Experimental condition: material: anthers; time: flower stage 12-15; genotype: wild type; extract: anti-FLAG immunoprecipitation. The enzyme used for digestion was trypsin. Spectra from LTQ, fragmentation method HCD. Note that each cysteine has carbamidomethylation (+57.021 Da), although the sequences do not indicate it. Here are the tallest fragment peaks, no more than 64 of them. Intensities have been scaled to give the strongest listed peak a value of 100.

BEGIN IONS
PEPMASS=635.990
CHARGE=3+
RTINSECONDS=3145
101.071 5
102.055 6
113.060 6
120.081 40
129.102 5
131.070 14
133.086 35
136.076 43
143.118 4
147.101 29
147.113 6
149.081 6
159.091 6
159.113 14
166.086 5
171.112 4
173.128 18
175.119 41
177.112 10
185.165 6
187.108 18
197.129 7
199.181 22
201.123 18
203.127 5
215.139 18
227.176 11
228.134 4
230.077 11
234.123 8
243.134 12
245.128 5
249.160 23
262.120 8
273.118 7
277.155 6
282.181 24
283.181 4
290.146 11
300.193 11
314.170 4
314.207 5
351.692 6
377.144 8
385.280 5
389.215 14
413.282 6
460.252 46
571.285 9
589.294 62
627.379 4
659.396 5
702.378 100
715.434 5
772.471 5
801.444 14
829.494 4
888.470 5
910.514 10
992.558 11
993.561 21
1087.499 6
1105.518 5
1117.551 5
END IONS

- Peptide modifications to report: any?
  No, nothing to report.

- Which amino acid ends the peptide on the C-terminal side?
  Arginine, symbol R.

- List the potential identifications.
  #1 VSIIDNFDNSVIEAVDR	0.99

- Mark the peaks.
  175.119 [y1] | 290.146 [y2] | 389.215 [y3] | 460.252 [y4] | 589.294 [y5] | 702.378 [y6] | 351.692 [y6++] | 801.444 [y7] | 1117.551 [y10] | 187.108 [b2] | 300.193 [b3] | 1105.518 [b10] | 273.118 [y2-NH3] | 571.285 [y5-H2O] | 282.181 [b3-H2O] | 1087.499 [b10-H2O] | 159.113 [a2] | 143.118 [int AV-CO] | 171.112 [int AV] | 173.128 [int SI-CO] | 199.181 [int II-CO] | 201.123 [int SI] | 215.139 [int IE-CO] | 227.176 [int II] | 230.077 [int DN] | 234.123 [int NF-CO] | 243.134 [int IE] | 262.120 [int NF] | 314.170 [int IEA] | 314.207 [int SII] | 377.144 [int DNF] | 102.055 [Imm-E] | 120.081 [Imm-F]

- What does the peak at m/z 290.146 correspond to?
  The peak at m/z 290.146 is assigned to y2, which represents the last 2 residues (DR), charge 1+.

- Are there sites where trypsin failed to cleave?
  No site was missed.